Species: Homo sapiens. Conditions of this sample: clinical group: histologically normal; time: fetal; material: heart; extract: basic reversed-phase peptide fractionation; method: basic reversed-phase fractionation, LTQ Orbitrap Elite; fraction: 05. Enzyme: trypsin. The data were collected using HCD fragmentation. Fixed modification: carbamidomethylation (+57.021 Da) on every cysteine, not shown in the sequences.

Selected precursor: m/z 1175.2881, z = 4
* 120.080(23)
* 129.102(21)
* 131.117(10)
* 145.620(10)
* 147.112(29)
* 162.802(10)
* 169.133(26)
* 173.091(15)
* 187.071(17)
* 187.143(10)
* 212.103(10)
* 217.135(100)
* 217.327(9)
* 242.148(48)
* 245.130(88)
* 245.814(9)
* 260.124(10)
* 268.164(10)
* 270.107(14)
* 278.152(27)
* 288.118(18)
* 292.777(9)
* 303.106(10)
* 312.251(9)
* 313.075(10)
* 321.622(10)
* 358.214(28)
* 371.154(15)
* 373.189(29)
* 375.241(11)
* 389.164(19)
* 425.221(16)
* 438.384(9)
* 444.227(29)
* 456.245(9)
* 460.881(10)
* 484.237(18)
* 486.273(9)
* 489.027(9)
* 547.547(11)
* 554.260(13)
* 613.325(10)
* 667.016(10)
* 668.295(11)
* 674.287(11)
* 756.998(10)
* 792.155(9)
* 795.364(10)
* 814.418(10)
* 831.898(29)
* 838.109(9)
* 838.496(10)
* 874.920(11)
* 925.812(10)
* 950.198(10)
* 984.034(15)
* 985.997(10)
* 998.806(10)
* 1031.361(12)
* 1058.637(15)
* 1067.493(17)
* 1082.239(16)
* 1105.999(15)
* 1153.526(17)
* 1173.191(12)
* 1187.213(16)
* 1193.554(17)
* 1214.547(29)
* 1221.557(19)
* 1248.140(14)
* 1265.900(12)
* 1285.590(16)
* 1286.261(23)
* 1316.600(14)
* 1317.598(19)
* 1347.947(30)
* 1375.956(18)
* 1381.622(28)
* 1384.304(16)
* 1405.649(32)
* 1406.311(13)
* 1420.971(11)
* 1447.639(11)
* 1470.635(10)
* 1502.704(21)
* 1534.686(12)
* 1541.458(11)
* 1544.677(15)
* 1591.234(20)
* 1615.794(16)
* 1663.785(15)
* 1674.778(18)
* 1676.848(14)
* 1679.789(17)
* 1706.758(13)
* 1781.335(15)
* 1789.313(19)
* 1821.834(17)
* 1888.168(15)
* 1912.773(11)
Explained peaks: 217.135 a2, 245.130 b2, 831.898 y13++, 373.189 int(MLQ), 444.227 int(MLQA), 147.112 y1, 358.214 b3, 278.152 y2, 120.080 immonium F, 129.102 y1-H2O, 389.164 int(TGET), 1221.557 y9, 288.118 int(TGE), 1153.526 y19++, 1067.493 y17++, 425.221 y3, 1285.590 y32+++, 270.107 int(TGE-H2O), 554.260 y4, 1447.639 y37+++, 814.418 y6, 486.273 b4
Putative IDs:
- IMLQATGETITEDDIEELM[Oxidation]KDGDKNNDGRIDYDEFLEFMK (probable, 90%)
Modifications: oxidation on M19
Formula: C200H313N49O75S3
Theoretical neutral mass: 4697.1347 Da
Error: -2.4 ppm
Explained intensity: 34%
From protein: Troponin C, slow skeletal and cardiac muscles (TNNC1, P63316)
Position in protein: 119-158
Measured neutral mass: 4697.123 Da
Order not fixed by the main ion series: I1-M2, A5-E8, T9-D21, G22-D23, K24-D27, G28-D31, Y32-E34, F35-L36